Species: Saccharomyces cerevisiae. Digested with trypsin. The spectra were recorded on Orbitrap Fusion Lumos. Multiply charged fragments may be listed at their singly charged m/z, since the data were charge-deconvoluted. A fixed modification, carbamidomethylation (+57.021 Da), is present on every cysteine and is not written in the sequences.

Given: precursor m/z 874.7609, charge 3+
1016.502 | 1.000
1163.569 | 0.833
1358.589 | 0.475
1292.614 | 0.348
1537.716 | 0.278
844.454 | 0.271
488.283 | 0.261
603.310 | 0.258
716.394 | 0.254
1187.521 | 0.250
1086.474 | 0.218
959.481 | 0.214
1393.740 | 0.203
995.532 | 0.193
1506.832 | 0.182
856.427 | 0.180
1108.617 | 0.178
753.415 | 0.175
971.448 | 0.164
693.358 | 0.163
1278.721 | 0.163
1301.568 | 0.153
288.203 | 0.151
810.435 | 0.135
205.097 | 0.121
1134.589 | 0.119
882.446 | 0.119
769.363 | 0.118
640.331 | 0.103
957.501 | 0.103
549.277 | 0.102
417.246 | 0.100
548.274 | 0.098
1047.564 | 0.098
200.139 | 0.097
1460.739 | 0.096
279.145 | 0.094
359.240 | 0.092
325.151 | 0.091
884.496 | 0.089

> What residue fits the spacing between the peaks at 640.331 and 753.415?
With a residue mass of 113.084, leucine or isoleucine (L/I) matches the gap of 113.084.

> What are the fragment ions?
288.203 y2 +LR | 359.240 y3 +A | 488.283 y4 +E | 603.310 y5 +D | 716.394 y6 +L | 844.454 y7 +Q | 959.481 y8 +D | 1016.502 y9 +G | 1163.569 y10 +F | 1292.614 y11 +E | 1537.716 y14 +GST | 769.363 y14^2 | 640.331 b6 | 753.415 b7 +L | 810.435 b8 +G | 957.501 b9 +F | 325.151 b3-H2O | 200.139 a2 | 205.097 int. GF

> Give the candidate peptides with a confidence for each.
QVDPSLLGFQGSTEFGDQLDEALR
Assignment confidence: secure
Runners-up: none